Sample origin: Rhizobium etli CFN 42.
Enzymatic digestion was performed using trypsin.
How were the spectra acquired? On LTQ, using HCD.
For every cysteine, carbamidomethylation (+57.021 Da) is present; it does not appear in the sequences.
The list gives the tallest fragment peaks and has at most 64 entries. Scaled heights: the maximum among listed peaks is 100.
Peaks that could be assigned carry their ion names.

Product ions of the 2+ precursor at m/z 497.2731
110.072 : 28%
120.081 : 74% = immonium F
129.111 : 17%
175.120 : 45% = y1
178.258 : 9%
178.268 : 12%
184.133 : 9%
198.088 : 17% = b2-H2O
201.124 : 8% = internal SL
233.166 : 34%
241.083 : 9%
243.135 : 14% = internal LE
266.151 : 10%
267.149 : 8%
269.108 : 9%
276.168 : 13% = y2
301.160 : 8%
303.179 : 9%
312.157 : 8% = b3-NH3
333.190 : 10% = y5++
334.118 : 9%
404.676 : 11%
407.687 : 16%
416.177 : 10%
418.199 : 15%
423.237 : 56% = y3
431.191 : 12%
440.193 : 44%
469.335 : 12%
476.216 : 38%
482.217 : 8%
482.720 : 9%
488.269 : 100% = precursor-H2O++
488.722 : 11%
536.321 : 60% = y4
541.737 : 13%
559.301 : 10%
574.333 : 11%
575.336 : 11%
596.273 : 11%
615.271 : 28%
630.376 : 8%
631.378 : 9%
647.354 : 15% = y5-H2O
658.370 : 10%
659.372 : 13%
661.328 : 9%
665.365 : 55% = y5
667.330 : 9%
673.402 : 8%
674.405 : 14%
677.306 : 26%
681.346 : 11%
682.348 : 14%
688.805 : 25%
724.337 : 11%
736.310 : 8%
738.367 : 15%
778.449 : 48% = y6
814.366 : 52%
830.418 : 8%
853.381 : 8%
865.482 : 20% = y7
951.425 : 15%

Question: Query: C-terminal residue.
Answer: Arginine (R)

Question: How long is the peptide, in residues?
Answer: A total of 8 residues.

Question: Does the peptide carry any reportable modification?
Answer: No modification to report.

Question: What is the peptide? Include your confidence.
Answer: QSLEIFTR
Assignment confidence: 99%

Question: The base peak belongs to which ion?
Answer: m/z 488.269 is due to precursor-H2O++, that is, the whole peptide after loss of water.

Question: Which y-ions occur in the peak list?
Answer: y1, y2, y3, y4, y5, y6 and y7.

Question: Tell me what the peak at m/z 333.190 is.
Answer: The peak at m/z 333.190 belongs to y5++, i.e. the last 5 residues (EIFTR), charge 2+.

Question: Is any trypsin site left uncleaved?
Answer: None.